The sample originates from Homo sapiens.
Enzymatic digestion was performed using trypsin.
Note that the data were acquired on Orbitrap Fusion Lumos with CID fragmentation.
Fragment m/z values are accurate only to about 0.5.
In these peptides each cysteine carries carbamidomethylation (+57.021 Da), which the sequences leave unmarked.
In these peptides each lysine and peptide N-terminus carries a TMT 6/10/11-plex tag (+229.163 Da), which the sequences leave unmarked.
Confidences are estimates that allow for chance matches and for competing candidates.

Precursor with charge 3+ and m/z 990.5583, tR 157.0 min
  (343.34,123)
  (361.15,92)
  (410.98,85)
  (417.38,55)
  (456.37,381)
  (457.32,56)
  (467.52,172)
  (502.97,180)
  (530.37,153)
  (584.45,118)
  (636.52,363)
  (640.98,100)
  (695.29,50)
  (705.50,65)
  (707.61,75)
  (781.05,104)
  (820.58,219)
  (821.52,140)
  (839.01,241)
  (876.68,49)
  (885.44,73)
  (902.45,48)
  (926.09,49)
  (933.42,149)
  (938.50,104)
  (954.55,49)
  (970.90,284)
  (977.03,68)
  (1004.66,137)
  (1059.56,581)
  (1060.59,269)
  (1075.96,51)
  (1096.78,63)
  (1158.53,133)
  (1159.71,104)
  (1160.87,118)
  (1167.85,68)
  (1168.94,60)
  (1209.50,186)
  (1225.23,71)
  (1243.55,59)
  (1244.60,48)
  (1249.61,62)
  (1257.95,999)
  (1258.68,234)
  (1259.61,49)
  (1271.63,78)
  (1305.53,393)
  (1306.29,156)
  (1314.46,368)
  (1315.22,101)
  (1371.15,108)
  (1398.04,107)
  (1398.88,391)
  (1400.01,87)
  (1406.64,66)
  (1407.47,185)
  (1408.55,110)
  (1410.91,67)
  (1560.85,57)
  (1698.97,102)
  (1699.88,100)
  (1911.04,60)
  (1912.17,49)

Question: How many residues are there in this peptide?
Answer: 23 residues long.

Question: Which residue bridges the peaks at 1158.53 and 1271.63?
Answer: They sit 113.10 apart, and that matches leucine or isoleucine (L/I) (residue mass 113.08).

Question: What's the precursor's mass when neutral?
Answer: Result 2968.653 Da; calc: (m/z − 1.00728) × 3.

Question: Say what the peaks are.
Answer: 1257.95 is y21^2 | 1059.56 is y7 | 1305.53 is b20^2 | 456.37 is b2 | 1314.46 is y22^2 | 636.52 is y9^2 | 1060.59 is y7 M+1 | 839.01 is y21^3 | 820.58 is b6 | 1209.50 is y20^2 | 502.97 is b8^2 | 467.52 is b7^2 | 530.37 is y7^2 | 821.52 is b6 M+1 | 1004.66 is b8 | 1158.53 is y8 | 343.34 is b1 | 584.45 is b9^2 | 1160.87 is y19^2 | 1398.04 is b22^2 | 781.05 is y12^2 | 1159.71 is y8 M+1 | 1698.97 is b14 | 1699.88 is b14 M+1 | 640.98 is b10^2 | 361.15 is y3 | 410.98 is b6^2 | 1271.63 is y9 | 707.61 is b5 | 1167.85 is b9 | 705.50 is b11^2 | 1168.94 is b9 M+1 | 1911.04 is b16 | 1560.85 is y12 | 457.32 is b2 M+1 | 417.38 is y5^2 | 1912.17 is b16 M+1 | 876.68 is y22^3 | 902.45 is y14^2

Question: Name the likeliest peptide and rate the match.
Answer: ILPPGLLAYLESSDLVPEKDADR (prob. 99%)

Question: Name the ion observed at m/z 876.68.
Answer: What appears at m/z 876.68 is y22^3, namely the last 22 residues (LPPGLLAYLESSDLVPEKDADR), charge 3+.

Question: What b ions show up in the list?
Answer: b1, b2, b5, b6, b7, b8, b9, b10, b11, b14, b16, b20 and b22.

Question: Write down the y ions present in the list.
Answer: y3, y5, y7, y8, y9, y12, y14, y19, y20, y21 and y22.